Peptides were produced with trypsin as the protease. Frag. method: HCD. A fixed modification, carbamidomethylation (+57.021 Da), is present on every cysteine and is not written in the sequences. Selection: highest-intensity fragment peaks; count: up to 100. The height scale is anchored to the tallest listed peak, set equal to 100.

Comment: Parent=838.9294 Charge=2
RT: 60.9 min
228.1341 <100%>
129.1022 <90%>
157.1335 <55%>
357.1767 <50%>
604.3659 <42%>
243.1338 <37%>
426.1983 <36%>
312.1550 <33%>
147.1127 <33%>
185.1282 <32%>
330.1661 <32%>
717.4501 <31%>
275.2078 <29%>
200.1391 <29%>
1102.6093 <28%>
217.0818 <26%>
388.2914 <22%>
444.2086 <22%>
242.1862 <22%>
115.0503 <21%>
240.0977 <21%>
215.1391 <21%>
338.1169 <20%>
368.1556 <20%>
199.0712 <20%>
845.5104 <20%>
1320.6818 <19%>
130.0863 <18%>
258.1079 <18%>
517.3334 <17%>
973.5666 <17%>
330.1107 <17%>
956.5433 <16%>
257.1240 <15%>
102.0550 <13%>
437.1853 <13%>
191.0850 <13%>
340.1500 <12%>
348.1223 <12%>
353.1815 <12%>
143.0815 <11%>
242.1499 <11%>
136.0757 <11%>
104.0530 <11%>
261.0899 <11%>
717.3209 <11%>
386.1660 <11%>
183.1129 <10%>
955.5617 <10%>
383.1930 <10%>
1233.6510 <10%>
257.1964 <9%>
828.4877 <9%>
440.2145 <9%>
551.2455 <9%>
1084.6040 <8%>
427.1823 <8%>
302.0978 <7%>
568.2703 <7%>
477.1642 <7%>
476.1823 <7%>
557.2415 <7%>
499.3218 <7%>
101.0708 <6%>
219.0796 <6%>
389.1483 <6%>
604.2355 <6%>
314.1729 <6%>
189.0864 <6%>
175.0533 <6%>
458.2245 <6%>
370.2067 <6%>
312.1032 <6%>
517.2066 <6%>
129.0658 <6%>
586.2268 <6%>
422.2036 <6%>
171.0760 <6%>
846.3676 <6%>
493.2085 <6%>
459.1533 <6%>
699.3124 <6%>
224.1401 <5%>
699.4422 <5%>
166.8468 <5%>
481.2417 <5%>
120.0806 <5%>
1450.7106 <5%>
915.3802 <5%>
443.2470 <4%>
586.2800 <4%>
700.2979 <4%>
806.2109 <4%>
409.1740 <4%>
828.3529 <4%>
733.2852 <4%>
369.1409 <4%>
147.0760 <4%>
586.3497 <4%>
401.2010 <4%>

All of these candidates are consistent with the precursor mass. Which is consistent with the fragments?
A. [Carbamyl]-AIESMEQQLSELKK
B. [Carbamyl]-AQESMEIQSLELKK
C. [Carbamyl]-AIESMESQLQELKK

[Carbamyl]-AIESMEQQLSELKK, listed as A.

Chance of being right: 99%
Explained peaks: 147.1127 y1 | 275.2078 y2 | 388.2914 y3 | 517.3334 y4 | 604.3659 y5 | 717.4501 y6 | 845.5104 y7 | 973.5666 y8 | 1102.6093 y9 | 1233.6510 y10 | 1320.6818 y11 | 115.0503 b1 | 228.1341 b2 | 357.1767 b3 | 444.2086 b4 | 129.1022 y1-H2O | 130.0863 y1-NH3 | 257.1964 y2-H2O | 499.3218 y4-H2O | 586.3497 y5-H2O | 699.4422 y6-H2O | 828.4877 y7-NH3 | 955.5617 y8-H2O | 956.5433 y8-NH3 | 1084.6040 y9-H2O | 426.1983 b4-H2O | 557.2415 b5-H2O | 200.1391 a2 | 189.0864 int ES-CO | 191.0850 int SM-CO | 199.0712 int ES-H2O | 215.1391 int IE-CO | 217.0818 int ES | 219.0796 int SM | 240.0977 int EQ-H2O | 242.1499 int QL | 242.1862 int LK | 243.1338 int IE | 257.1240 int QQ | 258.1079 int EQ | 261.0899 int ME | 312.1550 int IES-H2O | 330.1107 int ESM-H2O | 330.1661 int IES | 348.1223 int ESM | 368.1556 int EQQ-H2O | 370.2067 int QQL | 386.1660 int EQQ | 389.1483 int MEQ | 443.2470 int LSEL | 458.2245 int QLSE | 476.1823 int SMEQ | 477.1642 int ESME | 517.2066 int MEQQ | 101.0708 immonium Q | 102.0550 immonium E | 104.0530 immonium M